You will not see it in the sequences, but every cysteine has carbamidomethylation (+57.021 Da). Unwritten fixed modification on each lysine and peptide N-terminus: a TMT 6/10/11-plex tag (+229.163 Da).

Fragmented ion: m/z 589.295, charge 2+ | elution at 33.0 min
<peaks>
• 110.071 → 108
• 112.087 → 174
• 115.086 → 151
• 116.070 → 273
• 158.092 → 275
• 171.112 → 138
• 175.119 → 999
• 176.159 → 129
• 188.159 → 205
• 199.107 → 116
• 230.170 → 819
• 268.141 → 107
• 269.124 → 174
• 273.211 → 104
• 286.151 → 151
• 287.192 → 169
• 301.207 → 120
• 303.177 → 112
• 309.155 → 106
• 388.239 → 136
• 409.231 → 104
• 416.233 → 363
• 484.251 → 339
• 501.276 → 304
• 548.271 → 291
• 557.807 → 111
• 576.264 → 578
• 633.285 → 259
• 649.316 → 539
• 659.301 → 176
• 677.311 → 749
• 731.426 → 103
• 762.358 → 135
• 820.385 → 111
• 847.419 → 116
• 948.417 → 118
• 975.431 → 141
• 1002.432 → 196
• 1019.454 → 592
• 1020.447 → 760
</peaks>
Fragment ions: y1 175.12, intact tag 230.17, b4 677.31, b3 576.26, a4 649.32, b2 416.23, y4-NH3 484.25, y4 501.28, a3 548.27, y1-NH3 158.09, b4-H2O 659.30, immonium R-NH3 112.09, b1 287.19, y2-NH3 286.15, internal TP-CO 171.11, a2 388.24, y6 762.36, internal TP 199.11, y2 303.18
Candidate: GECTPTQR - high, 99%
Chemical formula: C44[13C]4H81N14[15N]O17S
Calculated monoisotopic mass: 1176.5760 Da
Explained intensity: 62%
Bonds covered: 6 of 7
Protein: Nuclear pore membrane glycoprotein 210 (NUP210, Q8TEM1)
Residues: 1590-1597

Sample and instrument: The sample under study is from Homo sapiens. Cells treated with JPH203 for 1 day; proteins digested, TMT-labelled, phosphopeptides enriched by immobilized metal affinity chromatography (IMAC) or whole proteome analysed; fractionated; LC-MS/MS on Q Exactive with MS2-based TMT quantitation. The sample: strain: KKU-100; material: biliary tract cancer cells; extract: whole proteome. The protein sample was treated with trypsin for digestion. Source instrument: Q Exactive.